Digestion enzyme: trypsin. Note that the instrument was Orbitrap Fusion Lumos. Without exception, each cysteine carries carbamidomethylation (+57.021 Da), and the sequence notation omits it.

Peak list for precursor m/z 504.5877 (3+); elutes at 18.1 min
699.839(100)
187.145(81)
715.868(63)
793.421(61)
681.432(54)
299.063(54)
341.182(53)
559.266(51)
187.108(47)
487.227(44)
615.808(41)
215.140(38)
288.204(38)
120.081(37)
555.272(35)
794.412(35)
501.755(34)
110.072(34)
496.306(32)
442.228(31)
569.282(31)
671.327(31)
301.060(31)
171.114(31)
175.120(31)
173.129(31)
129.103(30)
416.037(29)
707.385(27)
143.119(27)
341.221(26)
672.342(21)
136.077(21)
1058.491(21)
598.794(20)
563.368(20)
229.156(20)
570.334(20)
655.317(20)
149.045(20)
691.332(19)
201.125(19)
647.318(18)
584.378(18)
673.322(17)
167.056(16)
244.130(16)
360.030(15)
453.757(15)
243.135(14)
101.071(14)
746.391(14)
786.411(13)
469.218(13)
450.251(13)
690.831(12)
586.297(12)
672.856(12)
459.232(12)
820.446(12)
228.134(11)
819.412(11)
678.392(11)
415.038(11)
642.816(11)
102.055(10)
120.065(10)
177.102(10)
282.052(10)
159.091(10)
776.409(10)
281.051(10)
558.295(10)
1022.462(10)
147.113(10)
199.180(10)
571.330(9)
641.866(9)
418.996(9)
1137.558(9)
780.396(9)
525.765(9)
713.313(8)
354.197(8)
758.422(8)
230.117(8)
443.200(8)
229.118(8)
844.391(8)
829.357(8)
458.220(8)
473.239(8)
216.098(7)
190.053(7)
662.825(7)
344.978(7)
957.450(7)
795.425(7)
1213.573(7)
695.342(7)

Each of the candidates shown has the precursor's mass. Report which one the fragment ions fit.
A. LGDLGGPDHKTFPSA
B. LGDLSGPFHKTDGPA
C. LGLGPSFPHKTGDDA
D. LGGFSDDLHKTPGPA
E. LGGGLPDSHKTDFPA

Pick D, LGGFSDDLHKTPGPA.

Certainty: firm
Fragment annotation:
699.839: y14(2+)
341.182: y4
187.108: y2
120.081: imm F
110.072: imm H
442.228: y5
569.282: y11(2+)
671.327: y13(2+)
171.114: b2
707.385: y7
143.119: a2
691.332: y14-18(2+) isotope
244.130: y3
690.831: y14-18(2+)
586.297: b11(2+)
228.134: b3
642.816: y12(2+)
1137.558: y11
525.765: y10(2+)
354.197: y7(2+)